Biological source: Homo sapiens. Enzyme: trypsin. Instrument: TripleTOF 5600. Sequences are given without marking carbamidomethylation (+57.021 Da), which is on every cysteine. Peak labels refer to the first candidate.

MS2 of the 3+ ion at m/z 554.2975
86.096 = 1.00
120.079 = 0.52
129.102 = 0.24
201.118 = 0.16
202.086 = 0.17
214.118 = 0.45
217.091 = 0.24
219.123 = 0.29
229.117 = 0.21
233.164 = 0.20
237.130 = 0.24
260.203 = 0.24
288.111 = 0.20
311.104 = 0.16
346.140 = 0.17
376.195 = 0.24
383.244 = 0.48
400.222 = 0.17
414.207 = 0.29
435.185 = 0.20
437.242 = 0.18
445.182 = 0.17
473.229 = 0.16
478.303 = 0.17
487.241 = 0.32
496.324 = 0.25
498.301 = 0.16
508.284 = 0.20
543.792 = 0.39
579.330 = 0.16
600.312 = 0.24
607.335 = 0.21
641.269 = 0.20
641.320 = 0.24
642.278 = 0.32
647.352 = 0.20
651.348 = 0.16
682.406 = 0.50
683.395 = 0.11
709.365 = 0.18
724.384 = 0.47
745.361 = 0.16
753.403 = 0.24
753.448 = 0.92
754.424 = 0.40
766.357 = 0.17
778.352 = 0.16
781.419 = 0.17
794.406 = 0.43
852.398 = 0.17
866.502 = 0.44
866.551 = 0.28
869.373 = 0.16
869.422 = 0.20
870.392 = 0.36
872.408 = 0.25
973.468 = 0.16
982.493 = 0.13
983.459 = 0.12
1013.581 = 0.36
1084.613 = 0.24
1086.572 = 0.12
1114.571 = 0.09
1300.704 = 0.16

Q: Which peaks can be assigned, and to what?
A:
y3 +HVK: 383.24
y4 +I: 496.32
y5 +W: 682.41
y6 +A: 753.45
y8 +FI: 1013.58
y9 +A: 1084.61
y10^2 +E: 607.34
y11 +S: 1300.70
y12^2 +F: 724.38
y13^2 +N: 781.42
b2 +VN: 214.12
y1-H2O: 129.10
b7-NH3: 778.35
int. FSEA: 435.19
L/I immonium: 86.10
F immonium: 120.08

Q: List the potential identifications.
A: {"VNFSEAFIAWIHVK": "very strong"}